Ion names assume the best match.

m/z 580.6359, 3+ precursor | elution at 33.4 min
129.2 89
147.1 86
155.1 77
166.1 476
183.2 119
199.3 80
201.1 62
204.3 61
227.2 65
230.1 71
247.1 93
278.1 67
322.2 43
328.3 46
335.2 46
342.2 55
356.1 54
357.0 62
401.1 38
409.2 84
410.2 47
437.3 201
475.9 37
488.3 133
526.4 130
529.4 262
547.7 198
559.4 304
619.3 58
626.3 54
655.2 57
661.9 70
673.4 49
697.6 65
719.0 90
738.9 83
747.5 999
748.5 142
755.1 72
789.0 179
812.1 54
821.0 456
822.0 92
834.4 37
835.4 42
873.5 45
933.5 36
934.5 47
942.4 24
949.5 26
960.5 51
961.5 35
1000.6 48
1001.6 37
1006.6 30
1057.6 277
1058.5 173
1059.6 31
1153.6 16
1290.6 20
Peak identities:
147.1  y1 +K
278.1  y2 +M
488.3  y4 +PI
673.4  y5 +K(cam)
873.5  y7 +SL
437.3  y7^2+
960.5  y8 +S
1057.6  y9 +P
529.4  y9^2+
626.3  y11^2+ +GH
661.9  y12^2+ +A
719.0  y13^2+ +N
747.5  y14^2+ +G
821.0  y15^2+ +M(ox)
547.7  y15^3+
247.1  b2 +VM(ox)
342.2  b7^2+
129.2  y1-H2O
401.1  b4-NH3
961.5  y8 isotope
1058.5  y9 isotope
Putative IDs:
  VM(ox)GNAGHPSSLK(cam)PIMK	0.90
Explained intensity: 54% | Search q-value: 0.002 | Observed mass: 1738.886 Da

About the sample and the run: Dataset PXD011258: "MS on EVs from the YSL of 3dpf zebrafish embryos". Sample origin: Danio rerio. Sample conditions: material: extracellular vesicles. The digestion used trypsin. Setup: LTQ Orbitrap, HCD. Fragments were measured at unit resolution, so match them within 0.5 m/z.